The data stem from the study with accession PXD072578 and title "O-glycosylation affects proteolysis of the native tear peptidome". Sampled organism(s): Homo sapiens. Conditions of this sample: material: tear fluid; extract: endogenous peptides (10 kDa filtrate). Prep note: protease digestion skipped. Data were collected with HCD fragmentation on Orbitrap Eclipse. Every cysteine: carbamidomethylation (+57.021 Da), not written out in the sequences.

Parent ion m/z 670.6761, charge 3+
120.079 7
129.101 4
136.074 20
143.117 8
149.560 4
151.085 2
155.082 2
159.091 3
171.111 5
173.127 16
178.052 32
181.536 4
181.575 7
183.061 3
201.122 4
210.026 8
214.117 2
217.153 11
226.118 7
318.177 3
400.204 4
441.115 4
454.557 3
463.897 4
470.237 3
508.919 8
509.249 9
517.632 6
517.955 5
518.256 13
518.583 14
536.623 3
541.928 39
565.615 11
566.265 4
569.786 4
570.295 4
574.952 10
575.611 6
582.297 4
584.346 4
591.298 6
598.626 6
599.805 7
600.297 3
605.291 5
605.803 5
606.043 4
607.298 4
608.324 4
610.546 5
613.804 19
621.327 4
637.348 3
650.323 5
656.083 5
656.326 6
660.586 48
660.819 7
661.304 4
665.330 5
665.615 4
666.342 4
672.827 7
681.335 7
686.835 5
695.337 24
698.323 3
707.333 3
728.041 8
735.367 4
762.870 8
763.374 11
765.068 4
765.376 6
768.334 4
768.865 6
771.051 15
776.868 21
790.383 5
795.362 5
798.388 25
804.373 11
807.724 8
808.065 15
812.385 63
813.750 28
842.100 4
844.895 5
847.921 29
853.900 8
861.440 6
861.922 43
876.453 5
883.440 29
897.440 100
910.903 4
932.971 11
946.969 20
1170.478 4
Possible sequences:
#1 YGTERQPRTHYYAVAVV - 90%
Theoretical neutral mass: 2009.0119 Da
Error: -2.7 ppm
Backbone bonds with an ion: 7 of 16
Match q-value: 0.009
Protein match: Lactotransferrin (LTF, P02788)
Measured neutral mass: 2009.006 Da
Order not shown by the fragments: Y1-H10
What each peak is:
mz,ion
136.074,Y immonium
217.153,y2
605.291,b10-NH3 2+
613.804,b10 2+
695.337,b11 2+
776.868,b12 2+
812.385,b13 2+
861.922,b14 2+
897.440,b15 2+
946.969,b16 2+